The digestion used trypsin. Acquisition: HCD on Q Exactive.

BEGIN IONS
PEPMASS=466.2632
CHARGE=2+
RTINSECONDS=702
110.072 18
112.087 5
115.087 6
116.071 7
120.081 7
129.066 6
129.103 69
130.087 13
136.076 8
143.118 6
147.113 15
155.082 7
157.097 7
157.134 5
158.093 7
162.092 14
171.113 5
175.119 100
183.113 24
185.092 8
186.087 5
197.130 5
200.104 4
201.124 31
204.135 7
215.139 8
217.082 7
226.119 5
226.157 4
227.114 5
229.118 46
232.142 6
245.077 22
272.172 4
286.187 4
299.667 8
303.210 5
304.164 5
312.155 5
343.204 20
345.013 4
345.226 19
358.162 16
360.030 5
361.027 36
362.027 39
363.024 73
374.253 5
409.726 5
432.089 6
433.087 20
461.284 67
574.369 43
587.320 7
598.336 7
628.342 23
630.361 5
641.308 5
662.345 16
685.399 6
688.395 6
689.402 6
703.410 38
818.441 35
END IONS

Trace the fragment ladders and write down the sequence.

The precursor sits at m/z 466.2632 with charge 2+, so the neutral mass is 930.512 Da.

Beginning at water plus a proton (19.018), read the y ions from the C-terminus:
y1 175.119: +156.101 = R
y2 303.210: +128.091 = K
y3 374.253: +71.043 = A
y4 461.284: +87.031 = S
y5 574.369: +113.085 = L/I
y6 703.410: +129.041 = E
y7 818.441: +115.031 = D
Delta mass, final y ion to intact peptide (MH+): 113.08 = L/I

Beginning at a proton (1.007), read the b ions from the N-terminus:
b2 229.118: +228.111 = possibly D + L/I, or E + V, or M + P (order not shown)
b3 358.162: +129.044 = E

The peptide that matches is LDELSAKR, with a calculated mass of 930.513 Da. The ladders do not distinguish L from I.

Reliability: very high, 99%
Peak assignments: {"175.119": "y1", "303.210": "y2", "374.253": "y3", "461.284": "y4", "574.369": "y5", "703.410": "y6", "818.441": "y7", "409.726": "y7^2", "229.118": "b2", "358.162": "b3", "158.093": "y1-17", "286.187": "y2-17", "685.399": "y6-18", "343.204": "y6-18^2", "201.124": "a2", "217.082": "internal DE-28", "245.077": "internal DE", "112.087": "imm(R-17)"}